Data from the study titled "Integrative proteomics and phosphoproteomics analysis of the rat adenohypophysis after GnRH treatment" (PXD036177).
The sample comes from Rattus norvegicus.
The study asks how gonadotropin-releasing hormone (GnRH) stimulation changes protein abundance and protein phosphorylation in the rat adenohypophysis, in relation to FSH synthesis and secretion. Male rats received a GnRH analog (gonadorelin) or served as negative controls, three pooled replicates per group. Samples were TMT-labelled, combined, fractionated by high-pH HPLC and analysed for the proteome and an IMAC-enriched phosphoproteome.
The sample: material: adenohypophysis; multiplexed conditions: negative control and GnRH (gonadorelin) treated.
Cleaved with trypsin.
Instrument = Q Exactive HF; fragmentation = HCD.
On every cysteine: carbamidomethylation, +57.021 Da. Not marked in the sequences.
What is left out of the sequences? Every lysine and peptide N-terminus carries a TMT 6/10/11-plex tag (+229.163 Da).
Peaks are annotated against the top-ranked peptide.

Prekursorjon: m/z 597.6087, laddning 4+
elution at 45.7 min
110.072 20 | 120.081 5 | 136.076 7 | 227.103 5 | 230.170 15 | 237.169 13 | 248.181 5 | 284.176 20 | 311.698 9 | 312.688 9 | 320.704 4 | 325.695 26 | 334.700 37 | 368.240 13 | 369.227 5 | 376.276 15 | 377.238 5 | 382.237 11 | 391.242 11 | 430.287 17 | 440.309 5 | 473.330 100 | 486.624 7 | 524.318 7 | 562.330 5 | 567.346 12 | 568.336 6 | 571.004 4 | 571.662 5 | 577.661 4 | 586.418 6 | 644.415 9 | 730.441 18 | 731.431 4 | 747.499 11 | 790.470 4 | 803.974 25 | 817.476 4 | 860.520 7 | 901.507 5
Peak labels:
473.330  y2
334.700  b4(2+)
325.695  b4-H2O(2+)
803.974  y10(2+)
284.176  b3(2+)
110.072  imm. H
730.441  y9(2+)
430.287  b2
376.276  y1
230.170  intact tag
237.169  y2(2+)
567.346  b3
382.237  b5-H2O(2+)
391.242  b5(2+)
644.415  y7(2+)
486.624  b9(3+)
524.318  b10(3+)
860.520  y11(2+)
586.418  y3
120.081  imm. F
901.507  b12(2+)
817.476  y5
577.661  b11(3+)
Proposed sequence: SIHTLFGDKLCAIPK
Probability correct: 0.99
Mass error: +1.8 ppm
Explained intensity: 79%
Cleavages seen: 12 of 14
Protein: Albumin (Alb, P02770)
Protein positions: 89-103
Stretches of unproven order: S1-I2, G7-D8